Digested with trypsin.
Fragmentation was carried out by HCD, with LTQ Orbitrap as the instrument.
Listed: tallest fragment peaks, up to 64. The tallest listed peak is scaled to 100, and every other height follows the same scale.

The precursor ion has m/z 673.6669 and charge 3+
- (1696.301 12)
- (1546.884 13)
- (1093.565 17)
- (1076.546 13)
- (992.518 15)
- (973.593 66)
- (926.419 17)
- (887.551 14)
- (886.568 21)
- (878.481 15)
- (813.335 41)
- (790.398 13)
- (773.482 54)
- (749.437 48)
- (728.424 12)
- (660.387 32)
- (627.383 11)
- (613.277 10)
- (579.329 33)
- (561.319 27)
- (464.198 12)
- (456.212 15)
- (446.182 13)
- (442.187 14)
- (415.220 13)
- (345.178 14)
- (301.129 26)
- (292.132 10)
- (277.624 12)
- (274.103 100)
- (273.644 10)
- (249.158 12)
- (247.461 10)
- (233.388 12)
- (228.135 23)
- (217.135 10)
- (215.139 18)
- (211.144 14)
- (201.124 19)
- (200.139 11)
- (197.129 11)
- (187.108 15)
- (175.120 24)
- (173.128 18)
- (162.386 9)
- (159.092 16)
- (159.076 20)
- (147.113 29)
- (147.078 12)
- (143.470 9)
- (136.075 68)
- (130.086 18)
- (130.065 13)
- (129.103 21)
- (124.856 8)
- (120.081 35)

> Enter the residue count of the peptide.
It contains 15 residues.

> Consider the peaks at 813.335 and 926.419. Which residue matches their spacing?
They sit 113.084 apart, and that matches leucine or isoleucine (L/I) (residue mass 113.084).

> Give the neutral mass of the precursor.
From (m/z − 1.00728) × 3 we get 2017.979 Da.

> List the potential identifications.
HYYWYLTNEGIQYLR [99%]

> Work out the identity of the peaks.
imm. Y = 136.075, imm. W = 159.092, y1+ = 175.120, b2+ = 301.129, b3-H2O+ = 446.182, b3+ = 464.198, y4-H2O+ = 561.319, y4+ = 579.329, y6+ = 749.437, b5+ = 813.335, y7+ = 878.481, b6+ = 926.419, y8+ = 992.518, y9-NH3+ = 1076.546, y9+ = 1093.565

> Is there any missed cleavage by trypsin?
The peptide contains none.

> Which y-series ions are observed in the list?
y1, y4, y6, y7, y8 and y9.